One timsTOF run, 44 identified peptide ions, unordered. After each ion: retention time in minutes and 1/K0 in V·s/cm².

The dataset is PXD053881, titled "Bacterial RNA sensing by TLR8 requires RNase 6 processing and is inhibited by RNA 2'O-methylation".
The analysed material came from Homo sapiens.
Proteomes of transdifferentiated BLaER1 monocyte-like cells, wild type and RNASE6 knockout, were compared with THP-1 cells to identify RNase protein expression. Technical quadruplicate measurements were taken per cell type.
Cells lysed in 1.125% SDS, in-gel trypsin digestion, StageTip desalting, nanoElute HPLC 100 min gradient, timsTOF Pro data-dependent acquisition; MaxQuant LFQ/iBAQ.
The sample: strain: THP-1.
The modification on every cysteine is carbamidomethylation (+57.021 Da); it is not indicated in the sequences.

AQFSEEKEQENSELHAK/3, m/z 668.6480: 11.8 min, 1/K0 0.917
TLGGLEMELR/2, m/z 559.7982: 58.2 min, 1/K0 0.892
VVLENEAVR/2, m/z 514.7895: 21.2 min, 1/K0 0.856
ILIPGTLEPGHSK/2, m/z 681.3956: 43.2 min, 1/K0 1.003
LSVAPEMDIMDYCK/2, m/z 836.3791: 73.4 min, 1/K0 1.074
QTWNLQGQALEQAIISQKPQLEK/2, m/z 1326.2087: 76.4 min, 1/K0 1.384
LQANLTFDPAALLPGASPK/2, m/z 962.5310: 86.2 min, 1/K0 1.157
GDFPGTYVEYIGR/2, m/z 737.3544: 69.0 min, 1/K0 1.026
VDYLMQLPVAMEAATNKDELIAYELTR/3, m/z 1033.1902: 91.1 min, 1/K0 1.068
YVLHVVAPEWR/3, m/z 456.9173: 58.2 min, 1/K0 0.771
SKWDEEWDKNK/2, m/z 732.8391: 18.4 min, 1/K0 0.956
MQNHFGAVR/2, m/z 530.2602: 9.6 min, 1/K0 0.857
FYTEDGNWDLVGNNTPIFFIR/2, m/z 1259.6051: 90.6 min, 1/K0 1.283
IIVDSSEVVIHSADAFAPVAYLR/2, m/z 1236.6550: 84.7 min, 1/K0 1.439
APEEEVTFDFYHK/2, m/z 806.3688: 54.0 min, 1/K0 1.056
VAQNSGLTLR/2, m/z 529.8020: 19.1 min, 1/K0 0.864
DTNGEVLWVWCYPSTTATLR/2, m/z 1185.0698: 87.7 min, 1/K0 1.279
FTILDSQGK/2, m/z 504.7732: 36.9 min, 1/K0 0.848
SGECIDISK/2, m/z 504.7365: 16.7 min, 1/K0 0.812
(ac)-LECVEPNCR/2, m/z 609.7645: 27.4 min, 1/K0 0.892
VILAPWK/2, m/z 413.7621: 50.0 min, 1/K0 0.753
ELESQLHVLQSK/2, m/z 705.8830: 35.9 min, 1/K0 1.017
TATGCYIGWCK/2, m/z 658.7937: 38.7 min, 1/K0 0.932
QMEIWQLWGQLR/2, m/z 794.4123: 88.6 min, 1/K0 1.056
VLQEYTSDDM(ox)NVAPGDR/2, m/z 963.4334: 32.4 min, 1/K0 1.117
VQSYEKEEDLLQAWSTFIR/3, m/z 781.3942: 87.4 min, 1/K0 0.937
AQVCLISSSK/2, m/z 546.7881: 22.2 min, 1/K0 0.893
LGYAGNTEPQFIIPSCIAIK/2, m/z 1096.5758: 83.0 min, 1/K0 1.210
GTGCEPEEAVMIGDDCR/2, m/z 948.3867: 43.8 min, 1/K0 1.107
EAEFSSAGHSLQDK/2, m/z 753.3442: 16.5 min, 1/K0 1.041
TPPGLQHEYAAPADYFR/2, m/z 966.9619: 54.3 min, 1/K0 1.126
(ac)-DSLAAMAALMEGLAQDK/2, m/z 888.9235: 62.8 min, 1/K0 1.091
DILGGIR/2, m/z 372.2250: 42.2 min, 1/K0 0.751
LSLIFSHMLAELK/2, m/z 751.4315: 84.3 min, 1/K0 1.106
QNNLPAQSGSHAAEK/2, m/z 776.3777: 6.7 min, 1/K0 1.021
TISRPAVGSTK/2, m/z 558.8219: 7.7 min, 1/K0 0.891
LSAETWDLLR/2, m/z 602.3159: 70.6 min, 1/K0 0.888
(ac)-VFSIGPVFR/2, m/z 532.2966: 87.7 min, 1/K0 0.832
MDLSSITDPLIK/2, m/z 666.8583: 78.9 min, 1/K0 0.970
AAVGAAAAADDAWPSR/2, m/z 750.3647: 40.5 min, 1/K0 1.081
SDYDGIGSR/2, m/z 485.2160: 13.4 min, 1/K0 0.809
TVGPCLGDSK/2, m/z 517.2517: 15.6 min, 1/K0 0.838
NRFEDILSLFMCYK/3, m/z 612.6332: 91.7 min, 1/K0 0.878
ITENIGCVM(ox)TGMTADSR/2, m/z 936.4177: 43.0 min, 1/K0 1.080